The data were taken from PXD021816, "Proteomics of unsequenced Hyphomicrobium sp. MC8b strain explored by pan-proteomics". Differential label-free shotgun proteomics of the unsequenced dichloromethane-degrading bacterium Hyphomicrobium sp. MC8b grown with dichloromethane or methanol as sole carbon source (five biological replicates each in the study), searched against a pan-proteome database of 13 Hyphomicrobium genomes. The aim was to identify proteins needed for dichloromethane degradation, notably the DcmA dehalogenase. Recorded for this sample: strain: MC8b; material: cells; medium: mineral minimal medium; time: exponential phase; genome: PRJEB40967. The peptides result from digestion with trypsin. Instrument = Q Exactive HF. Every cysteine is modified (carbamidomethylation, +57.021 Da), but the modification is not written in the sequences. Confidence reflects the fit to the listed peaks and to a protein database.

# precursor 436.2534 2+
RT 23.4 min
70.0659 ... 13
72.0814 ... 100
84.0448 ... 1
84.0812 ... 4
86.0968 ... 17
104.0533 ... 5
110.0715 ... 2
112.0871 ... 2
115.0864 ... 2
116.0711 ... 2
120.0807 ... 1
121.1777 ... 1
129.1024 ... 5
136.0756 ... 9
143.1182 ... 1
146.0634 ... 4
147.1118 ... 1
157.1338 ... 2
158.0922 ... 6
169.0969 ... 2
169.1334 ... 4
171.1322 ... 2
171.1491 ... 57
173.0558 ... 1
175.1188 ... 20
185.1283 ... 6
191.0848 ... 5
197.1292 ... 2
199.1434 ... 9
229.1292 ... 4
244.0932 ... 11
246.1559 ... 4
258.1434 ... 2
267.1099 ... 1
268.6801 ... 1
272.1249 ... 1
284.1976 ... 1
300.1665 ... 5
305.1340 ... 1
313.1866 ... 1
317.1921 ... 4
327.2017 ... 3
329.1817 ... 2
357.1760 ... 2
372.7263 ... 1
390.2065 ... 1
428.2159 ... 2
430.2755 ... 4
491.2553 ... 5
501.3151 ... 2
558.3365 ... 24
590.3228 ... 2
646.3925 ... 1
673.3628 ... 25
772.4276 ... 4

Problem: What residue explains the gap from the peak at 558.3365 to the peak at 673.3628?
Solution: Observed difference: 115.0263. Matching residue: aspartate (D). Residue mass: 115.0269.

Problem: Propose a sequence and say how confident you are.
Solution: VVDGALAAR
Conf.: 99%
Not ruled out: nothing close

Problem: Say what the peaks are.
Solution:
immonium V: 72.0814
immonium L/I: 86.0968
immonium R-NH3: 112.0871
int(AL-CO): 157.1338
y1-NH3: 158.0922
a2: 171.1491
int(DG): 173.0558
y1: 175.1188
int(AL): 185.1283
b2: 199.1434
y2-NH3: 229.1292
int(DGA): 244.0932
y2: 246.1559
int(VDG): 272.1249
y3-NH3: 300.1665
int(GALA): 313.1866
y3: 317.1921
int(ALAA): 327.2017
int(DGAL): 357.1760
y4: 430.2755
y5: 501.3151
y6: 558.3365
y7: 673.3628
y8: 772.4276

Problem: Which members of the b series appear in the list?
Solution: b2.